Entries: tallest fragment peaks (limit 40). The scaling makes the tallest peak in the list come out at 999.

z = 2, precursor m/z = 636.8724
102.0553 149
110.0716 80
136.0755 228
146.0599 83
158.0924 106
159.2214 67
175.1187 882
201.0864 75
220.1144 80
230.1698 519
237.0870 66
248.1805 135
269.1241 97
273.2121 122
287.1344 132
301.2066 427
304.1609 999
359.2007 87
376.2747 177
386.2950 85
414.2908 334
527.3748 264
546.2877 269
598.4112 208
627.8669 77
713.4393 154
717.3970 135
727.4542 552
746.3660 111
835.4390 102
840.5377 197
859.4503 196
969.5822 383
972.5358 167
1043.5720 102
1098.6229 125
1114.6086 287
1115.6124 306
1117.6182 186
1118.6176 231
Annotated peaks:
175.1187  y1 +R
304.1609  y2 +E
546.2877  y4 +LE
746.3660  y6 +AE
859.4503  y7 +L
972.5358  y8 +I
301.2066  b1 +[TMT6plex]-A
414.2908  b2 +I
527.3748  b3 +L
598.4112  b4 +A
727.4542  b5 +E
840.5377  b6 +L
969.5822  b7 +E
1098.6229  b8 +E
158.0924  y1-NH3
287.1344  y2-NH3
273.2121  a1
386.2950  a2
627.8669  prec-H2O^2+
201.0864  int(AE)
102.0553  Imm-E
230.1698  tag ion
Likeliest peptide: [TMT6plex]-AILAELEER
Certainty: high
PTMs: a TMT 6/10/11-plex tag on the N-terminus
Precursor error: +1.1 ppm
Share of listed intensity explained: 71%
Bond coverage: 8 of 8
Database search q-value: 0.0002
Species: Oceanidesulfovibrio marinus

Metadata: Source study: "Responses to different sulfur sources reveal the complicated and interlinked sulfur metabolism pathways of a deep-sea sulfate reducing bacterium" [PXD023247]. This one is from Oceanidesulfovibrio marinus. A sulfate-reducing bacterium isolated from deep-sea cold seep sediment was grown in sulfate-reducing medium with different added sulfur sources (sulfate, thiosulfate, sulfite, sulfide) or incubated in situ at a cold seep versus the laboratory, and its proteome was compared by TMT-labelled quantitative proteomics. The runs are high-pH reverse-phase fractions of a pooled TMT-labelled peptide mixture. Sample details: run type: fraction series; strain: CS1; material: cells. The peptides come from proteins digested with trypsin. Run on Q Exactive Plus, fragmented with HCD.